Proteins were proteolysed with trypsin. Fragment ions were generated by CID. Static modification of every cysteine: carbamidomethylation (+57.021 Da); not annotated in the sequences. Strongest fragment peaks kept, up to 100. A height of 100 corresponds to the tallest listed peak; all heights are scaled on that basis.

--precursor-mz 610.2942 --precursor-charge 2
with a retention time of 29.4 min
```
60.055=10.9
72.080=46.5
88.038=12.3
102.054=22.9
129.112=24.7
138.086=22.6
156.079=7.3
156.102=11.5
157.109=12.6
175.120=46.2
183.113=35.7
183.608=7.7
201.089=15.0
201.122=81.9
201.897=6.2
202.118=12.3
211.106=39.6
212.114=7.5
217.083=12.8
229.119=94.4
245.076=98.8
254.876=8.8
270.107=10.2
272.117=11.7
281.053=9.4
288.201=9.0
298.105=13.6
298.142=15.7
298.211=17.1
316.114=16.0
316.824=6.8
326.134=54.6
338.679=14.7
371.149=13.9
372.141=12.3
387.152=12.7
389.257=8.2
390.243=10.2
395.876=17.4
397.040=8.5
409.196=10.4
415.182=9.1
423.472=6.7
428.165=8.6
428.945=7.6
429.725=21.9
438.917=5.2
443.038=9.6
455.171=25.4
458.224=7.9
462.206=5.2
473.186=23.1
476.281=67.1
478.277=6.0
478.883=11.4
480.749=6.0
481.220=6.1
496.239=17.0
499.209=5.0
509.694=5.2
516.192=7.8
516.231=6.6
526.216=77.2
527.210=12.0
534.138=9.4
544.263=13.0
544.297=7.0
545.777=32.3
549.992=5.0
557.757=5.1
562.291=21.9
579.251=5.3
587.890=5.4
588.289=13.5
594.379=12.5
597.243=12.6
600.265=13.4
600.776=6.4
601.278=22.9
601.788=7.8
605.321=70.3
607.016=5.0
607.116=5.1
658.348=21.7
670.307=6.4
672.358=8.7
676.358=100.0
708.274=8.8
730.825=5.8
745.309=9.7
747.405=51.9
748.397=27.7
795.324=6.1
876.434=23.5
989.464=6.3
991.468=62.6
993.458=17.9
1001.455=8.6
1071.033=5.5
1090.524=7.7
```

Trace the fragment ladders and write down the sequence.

The precursor ion (m/z 610.2942, charge 2+) has a neutral mass of 1218.574 Da.

The y-ion series, read from the C-terminus, with a start of 19.018 (water plus a proton):
y1 175.120: +156.102 = R
y2 288.201: +113.081 = L/I
y3 389.257: +101.056 = T
y4 476.281: +87.024 = S
y5 605.321: +129.040 = a mass that would fit E
y6 676.358: +71.037 = A
y7 747.405: +71.047 = A
y8 876.434: +129.029 = E
y9 991.468: +115.034 = D
y10 1090.524: +99.056 = V
End of the y ladder to MH+: 129.06 = E

b ions, from the N-terminus, starting at a proton (1.007):
b2 229.119: +228.112 = possibly D + L/I, or E + V, or M + P
b4 473.186: +244.067 = possibly D + E

Result: EVDEAA{129.040}STLR, incomplete where a mass is shown. L is written for L/I.

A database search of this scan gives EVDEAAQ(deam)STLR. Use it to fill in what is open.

Q(deam) weighs 129.043, for the gap of 129.040.
The whole peptide comes to 1218.573 Da, against 1218.574 measured.

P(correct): 99%
Annotation: {"y1": 175.120, "y2": 288.201, "y3": 389.257, "y4": 476.281, "y5": 605.321, "y6": 676.358, "y6^2+": 338.679, "y7": 747.405, "y8": 876.434, "y9": 991.468, "y9^2+": 496.239, "y10": 1090.524, "y10^2+": 545.777, "b2": 229.119, "b4": 473.186, "y1-H2O": 157.109, "y5-NH3": 588.289, "y6-H2O": 658.348, "y8-H2O^2+": 429.725, "b2-H2O": 211.106, "b3-H2O": 326.134, "b4-H2O": 455.171, "b5-H2O": 526.216, "b6-H2O": 597.243, "a1": 102.054, "a2": 201.122, "p-H2O^2+": 601.278, "p-NH3^2+": 601.788, "int. Q(deam)S": 217.083, "int. DE": 245.076, "int. DEA-H2O": 298.105, "int. DEA": 316.114, "int. DEAA": 387.152, "int. VDEA": 415.182, "imm V": 72.080, "imm D": 88.038, "imm R": 129.112}